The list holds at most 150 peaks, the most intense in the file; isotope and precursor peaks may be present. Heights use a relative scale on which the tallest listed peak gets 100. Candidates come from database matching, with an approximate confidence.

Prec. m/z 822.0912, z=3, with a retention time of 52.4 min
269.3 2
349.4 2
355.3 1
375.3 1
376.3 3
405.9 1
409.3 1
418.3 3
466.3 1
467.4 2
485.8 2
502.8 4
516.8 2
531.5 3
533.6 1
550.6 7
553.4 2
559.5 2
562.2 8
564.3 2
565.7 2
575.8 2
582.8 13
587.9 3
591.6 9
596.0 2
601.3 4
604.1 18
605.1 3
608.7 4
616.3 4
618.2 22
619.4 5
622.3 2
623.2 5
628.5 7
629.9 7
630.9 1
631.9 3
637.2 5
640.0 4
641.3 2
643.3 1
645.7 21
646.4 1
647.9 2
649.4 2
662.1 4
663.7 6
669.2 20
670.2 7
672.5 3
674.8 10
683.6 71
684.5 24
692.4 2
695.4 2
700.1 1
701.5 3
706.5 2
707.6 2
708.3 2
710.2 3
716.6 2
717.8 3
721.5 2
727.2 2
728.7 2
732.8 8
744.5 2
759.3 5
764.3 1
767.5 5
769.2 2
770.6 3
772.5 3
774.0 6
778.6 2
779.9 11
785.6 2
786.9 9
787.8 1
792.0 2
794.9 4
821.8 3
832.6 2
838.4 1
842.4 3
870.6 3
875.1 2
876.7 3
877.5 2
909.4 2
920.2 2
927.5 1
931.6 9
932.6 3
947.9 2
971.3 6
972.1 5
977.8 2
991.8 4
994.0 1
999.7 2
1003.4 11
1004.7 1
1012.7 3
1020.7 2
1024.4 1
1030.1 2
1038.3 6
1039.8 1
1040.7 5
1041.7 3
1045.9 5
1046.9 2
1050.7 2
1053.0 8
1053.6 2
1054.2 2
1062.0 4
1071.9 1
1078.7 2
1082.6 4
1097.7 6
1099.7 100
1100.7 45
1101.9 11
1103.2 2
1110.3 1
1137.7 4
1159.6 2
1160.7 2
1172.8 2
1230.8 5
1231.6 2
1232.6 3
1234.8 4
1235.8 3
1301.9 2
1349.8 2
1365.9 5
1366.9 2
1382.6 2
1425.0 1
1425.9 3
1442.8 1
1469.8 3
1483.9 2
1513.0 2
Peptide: ALEKREEAIGHMPAESSPGVSIR
Chance of being right: 99%
Elemental formula: C104H174N32O35S; Error: -0.9 ppm; Explained intensity: 47%; Cleavages seen: 7 of 22; Protein: tRNA (pseudouridine(54)-N(1))-methyltransferase (trmY, D4GTL8); Location: 86-108; Order not fixed by the main ion series: A1-I9, P13-A14, E15-S17, G19-R23
Annotated peaks:
y5+: 531.5
y11++: 550.6
b11++: 618.2
y6+: 628.5
b18+++: 645.7
y19-H2O+++: 669.2
b12-H2O++ or b12-NH3++: 674.8
b12++: 683.6
b14++: 767.5
y9+: 931.6
y9+ isotope: 932.6
y19-H2O++: 1003.4
b9+: 1040.7
b9+ isotope: 1041.7
b10+: 1097.7
y11+: 1099.7
y11+ isotope: 1100.7
y12+: 1230.8
y12+ isotope: 1231.6
b11+: 1234.8
b11+ isotope: 1235.8
b12+: 1365.9
b12+ isotope: 1366.9

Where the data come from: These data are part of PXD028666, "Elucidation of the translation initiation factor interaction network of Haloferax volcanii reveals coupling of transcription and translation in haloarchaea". The sample comes from Haloferax volcanii. The peptides come from proteins digested with trypsin. Spectra were acquired by CID fragmentation; the instrument was LTQ Orbitrap Velos. Fragment m/z values are accurate only to about 0.5.